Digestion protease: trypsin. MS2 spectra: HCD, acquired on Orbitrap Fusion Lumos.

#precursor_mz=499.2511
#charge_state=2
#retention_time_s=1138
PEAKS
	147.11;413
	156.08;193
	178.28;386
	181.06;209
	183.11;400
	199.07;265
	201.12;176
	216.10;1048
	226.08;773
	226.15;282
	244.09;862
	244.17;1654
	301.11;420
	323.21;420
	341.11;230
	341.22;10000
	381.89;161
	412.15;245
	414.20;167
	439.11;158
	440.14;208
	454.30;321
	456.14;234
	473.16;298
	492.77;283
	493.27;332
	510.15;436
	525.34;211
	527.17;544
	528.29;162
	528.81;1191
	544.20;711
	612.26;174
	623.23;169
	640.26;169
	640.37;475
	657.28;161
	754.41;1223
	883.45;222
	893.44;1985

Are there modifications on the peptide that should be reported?
The answer is no.

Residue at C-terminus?
Residue: lysine (K).

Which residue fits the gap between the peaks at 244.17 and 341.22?
The gap equals 97.05 and corresponds to proline (P), which has a residue mass of 97.05.

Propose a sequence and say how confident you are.
NENDAIPPK (very strong, 99%)

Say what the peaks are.
ion	m/z
y1	147.11
y2	244.17
y3	341.22
y4	454.30
y5	525.34
y6	640.37
y7	754.41
y8	883.45
b2	244.09
b4	473.16
b5	544.20
b6	657.28
y2-H2O	226.15
y3-H2O	323.21
b2-H2O	226.08
b3-NH3	341.11
b4-NH3	456.14
b5-NH3	527.17
b6-NH3	640.26
a2	216.10
internal-NDA	301.11

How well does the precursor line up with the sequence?
Calc. m/z 499.2511, error 0.0 ppm.